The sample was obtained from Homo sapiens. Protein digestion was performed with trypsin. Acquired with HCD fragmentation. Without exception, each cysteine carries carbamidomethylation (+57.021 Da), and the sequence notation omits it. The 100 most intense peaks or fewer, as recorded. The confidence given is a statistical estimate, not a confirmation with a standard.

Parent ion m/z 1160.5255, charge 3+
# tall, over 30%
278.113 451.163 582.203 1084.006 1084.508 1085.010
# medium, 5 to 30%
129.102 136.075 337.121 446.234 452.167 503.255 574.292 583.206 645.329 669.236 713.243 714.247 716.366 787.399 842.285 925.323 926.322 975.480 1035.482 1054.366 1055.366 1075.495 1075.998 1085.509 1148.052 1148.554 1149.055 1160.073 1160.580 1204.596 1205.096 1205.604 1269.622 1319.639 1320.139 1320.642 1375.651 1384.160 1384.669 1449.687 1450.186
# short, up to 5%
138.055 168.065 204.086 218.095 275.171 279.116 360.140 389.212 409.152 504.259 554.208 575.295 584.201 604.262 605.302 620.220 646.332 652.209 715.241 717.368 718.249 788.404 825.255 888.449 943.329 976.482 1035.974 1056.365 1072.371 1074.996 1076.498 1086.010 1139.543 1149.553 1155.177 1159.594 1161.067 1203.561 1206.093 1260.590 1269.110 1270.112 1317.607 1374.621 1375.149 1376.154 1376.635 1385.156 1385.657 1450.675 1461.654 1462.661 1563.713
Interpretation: [Acetyl]-MYNMMETELKPPGPQQTSGGGGGNSTAAAAGGNQK [99%]
Elemental formula: C142H227N43O53S3; Monoisotopic mass: 3478.5552 Da; Precursor mass error: -0.1 ppm; Matched intensity: 93%; Bond coverage: 25 of 34; From protein: Transcription factor SOX-2 (SOX2, P48431); Organism: Homo sapiens
Annotated peaks: y1-H2O = 129.10; imm. Y = 136.08; y2 = 275.17; int(YN) = 278.11; int(YN) isotope = 279.12; b2 = 337.12; int(ETE) = 360.14; y3 = 389.21; int(YNM) = 409.15; y4 = 446.23; b3 = 451.16; b3 isotope = 452.17; y5 = 503.26; y5 isotope = 504.26; a4 = 554.21; y6 = 574.29; y6 isotope = 575.30; b4 = 582.20; b4 isotope = 583.21; int(PPGPQQ) = 605.30; y7 = 645.33; y7 isotope = 646.33; b5 = 713.24; b5 isotope = 714.25; y8 = 716.37; y8 isotope = 717.37; y9 = 787.40; y9 isotope = 788.40; b6-NH3 = 825.26; b6 = 842.29; y10 = 888.45; b7-H2O = 925.32; b7-H2O isotope = 926.32; b7 = 943.33; y11 = 975.48; y11 isotope = 976.48; y24++ = 1035.48; y24++ isotope = 1035.97; b8-H2O = 1054.37; b8-H2O isotope = 1055.37; b8-H2O 2nd isotope = 1056.37; b8 = 1072.37; y25-H2O++ = 1075.00; y25-NH3++ = 1075.50; y25-NH3++ isotope = 1076.00; y25-NH3++ 2nd isotope = 1076.50; y25++ = 1084.01; y25++ isotope = 1084.51; y25++ 2nd isotope = 1085.01; y25++ 3rd isotope = 1085.51; y26-NH3++ = 1139.54; y26++ = 1148.05; y26++ isotope = 1148.55; y26++ 2nd isotope = 1149.06; y26++ 3rd isotope = 1149.55; y14 = 1203.56; y27++ = 1204.60; y27++ isotope = 1205.10; y27++ 2nd isotope = 1205.60; y15 = 1260.59; y28++ = 1269.11; y28++ isotope = 1269.62; y16 = 1317.61; y29++ = 1319.64; y29++ isotope = 1320.14; y29++ 2nd isotope = 1320.64; y17 = 1374.62; y30-H2O++ = 1375.15; y30-NH3++ = 1375.65; y30-NH3++ isotope = 1376.15; y30++ = 1384.16; y30++ isotope = 1384.67; y31++ = 1449.69; y31++ isotope = 1450.19; y31++ 2nd isotope = 1450.68; y18 = 1461.65; y18 isotope = 1462.66; y33-NH3++ = 1563.71